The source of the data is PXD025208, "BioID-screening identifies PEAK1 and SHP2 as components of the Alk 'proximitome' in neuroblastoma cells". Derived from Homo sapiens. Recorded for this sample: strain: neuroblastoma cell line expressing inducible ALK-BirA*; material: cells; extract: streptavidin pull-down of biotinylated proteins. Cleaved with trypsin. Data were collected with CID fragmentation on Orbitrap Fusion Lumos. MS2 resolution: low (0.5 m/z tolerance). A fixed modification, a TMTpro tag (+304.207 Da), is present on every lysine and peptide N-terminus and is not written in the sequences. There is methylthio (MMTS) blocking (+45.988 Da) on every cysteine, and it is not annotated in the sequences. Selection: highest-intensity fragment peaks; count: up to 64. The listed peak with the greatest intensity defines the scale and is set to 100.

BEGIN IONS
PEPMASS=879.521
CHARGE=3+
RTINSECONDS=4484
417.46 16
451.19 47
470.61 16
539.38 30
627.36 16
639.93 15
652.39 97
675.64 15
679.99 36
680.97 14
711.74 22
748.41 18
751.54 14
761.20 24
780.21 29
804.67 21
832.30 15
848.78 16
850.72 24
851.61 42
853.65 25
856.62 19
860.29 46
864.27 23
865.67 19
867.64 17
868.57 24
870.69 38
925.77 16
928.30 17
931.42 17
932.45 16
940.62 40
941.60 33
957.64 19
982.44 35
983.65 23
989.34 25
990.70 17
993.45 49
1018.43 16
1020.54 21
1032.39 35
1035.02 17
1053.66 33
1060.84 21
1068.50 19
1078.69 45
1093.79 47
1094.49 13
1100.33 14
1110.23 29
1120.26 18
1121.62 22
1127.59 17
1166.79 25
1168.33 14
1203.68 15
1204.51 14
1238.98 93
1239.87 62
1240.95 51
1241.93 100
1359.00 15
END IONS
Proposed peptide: YAIPTIDAEAYAIGKK
Estimated probability: 99%
Modified residues: only the fixed ones
Explained intensity: 30%
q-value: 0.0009
From protein: E3 ubiquitin-protein ligase RBBP6 (RBBP6, Q7Z6E9)
Residues: 218-233
Taxon: Homo sapiens
Residues whose order the peaks leave open: Y1-A2, P4-D7, A8-E9, Y11-A12, G14-K15
Peak annotations: y1 451.19, b2 539.38, b9^2 639.93, b3 652.39, b10^2 675.64, y7^2 679.99, y9^2 780.21, y2-H2O 865.67, b14-H2O^2 868.57, y3 940.62, y13^2 993.45, y4 1053.66, b7 1078.69, b15^2 1093.79, y7 1359.00